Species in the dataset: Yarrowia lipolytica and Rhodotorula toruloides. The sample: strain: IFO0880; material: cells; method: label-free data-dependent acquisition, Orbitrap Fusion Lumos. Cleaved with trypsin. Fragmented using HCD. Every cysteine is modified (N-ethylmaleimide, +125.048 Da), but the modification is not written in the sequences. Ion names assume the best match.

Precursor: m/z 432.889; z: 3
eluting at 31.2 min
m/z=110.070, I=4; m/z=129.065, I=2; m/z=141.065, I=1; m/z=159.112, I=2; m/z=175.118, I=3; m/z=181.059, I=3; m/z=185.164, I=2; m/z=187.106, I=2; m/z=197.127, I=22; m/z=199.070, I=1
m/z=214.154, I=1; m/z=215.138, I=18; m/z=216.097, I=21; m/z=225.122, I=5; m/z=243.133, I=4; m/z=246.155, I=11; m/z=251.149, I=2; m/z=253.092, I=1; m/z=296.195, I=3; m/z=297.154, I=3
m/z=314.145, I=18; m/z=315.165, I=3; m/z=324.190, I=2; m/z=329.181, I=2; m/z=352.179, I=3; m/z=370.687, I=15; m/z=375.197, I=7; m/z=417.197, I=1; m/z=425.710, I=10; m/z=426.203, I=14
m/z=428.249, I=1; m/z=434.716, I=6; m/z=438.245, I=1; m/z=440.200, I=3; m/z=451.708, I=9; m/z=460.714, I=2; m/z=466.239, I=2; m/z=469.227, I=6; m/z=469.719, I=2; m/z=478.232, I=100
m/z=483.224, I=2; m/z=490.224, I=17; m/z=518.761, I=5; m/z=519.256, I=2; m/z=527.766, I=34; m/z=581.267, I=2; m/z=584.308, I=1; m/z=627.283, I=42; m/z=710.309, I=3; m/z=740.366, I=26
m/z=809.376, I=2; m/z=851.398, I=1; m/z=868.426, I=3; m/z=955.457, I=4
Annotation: 175.118 y1 +R | 246.155 y2 +A | 375.197 y3 +E | 490.224 y4 +D | 627.283 y5 +H | 314.145 y5++ | 740.366 y6 +I | 370.687 y6++ | 868.426 y7 +Q | 434.716 y7++ | 955.457 y8 +S | 478.232 y8++ | 527.766 y9++ +V | 352.179 y9+++ | 584.308 y10++ +L | 243.133 b2 +EL | 851.398 y7-NH3 | 425.710 y7-H2O++ | 426.203 y7-NH3++ | 469.227 y8-H2O++ | 469.719 y8-NH3++ | 518.761 y9-H2O++ | 519.256 y9-NH3++ | 225.122 b2-H2O | 324.190 b3-H2O | 215.138 a2 | 159.112 VS-CO internal | 187.106 VS internal | 216.097 SQ internal | 251.149 IH internal | 253.092 HD internal | 297.154 VSQ-H2O internal | 315.165 VSQ internal | 329.181 SQI internal | 428.249 LVSQ internal | 466.239 SQIH internal | 110.070 imm(H)
Call: ELVSQIHDEAR (0.99)
PTMs: none; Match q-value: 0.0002; Neutral mass: 1295.645 Da; Residues whose order the peaks leave open: none